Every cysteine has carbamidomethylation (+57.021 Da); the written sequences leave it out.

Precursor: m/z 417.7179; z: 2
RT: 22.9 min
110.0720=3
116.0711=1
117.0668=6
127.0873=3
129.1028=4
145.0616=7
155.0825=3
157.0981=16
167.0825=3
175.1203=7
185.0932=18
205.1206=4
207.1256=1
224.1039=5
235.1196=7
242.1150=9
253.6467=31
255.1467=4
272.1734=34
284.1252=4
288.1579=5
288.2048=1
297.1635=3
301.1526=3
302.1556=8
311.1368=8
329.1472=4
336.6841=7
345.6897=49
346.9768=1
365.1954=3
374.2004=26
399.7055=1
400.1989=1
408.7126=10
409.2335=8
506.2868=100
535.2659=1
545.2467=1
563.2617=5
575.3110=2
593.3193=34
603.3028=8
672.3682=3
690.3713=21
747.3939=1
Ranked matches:
1. SGPSPHPR	0.99
PTMs: none; Formula: C35H55N13O11; Error: +8.2 ppm; Intensity explained: 93%; Backbone bonds with an ion: 7 of 7; Species: Homo sapiens
Assignments:
- y1, 175.12
- y2, 272.17
- y3, 409.23
- y4, 506.29
- y4(2+), 253.65
- y5, 593.32
- y5(2+), 297.16
- y6, 690.37
- y6(2+), 345.69
- y7, 747.39
- y7(2+), 374.20
- b2, 145.06
- b3, 242.12
- b4, 329.15
- b6, 563.26
- y2-NH3, 255.15
- y5-H2O, 575.31
- y5-H2O(2+), 288.16
- y6-H2O, 672.37
- y6-H2O(2+), 336.68
- y7-H2O(2+), 365.20
- b3-H2O, 224.10
- b4-H2O, 311.14
- b6-H2O, 545.25
- a2, 117.07
- a4, 301.15
- a6, 535.27
- precursor-H2O(2+), 408.71
- GP-CO internal, 127.09
- GP internal, 155.08
- PS-CO internal, 157.10
- PS-H2O internal, 167.08
- PS internal, 185.09
- PH-CO internal, 207.13
- PH internal, 235.12
- immonium H, 110.07

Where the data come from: Sample origin: Homo sapiens. The experiment used HCD for fragmentation.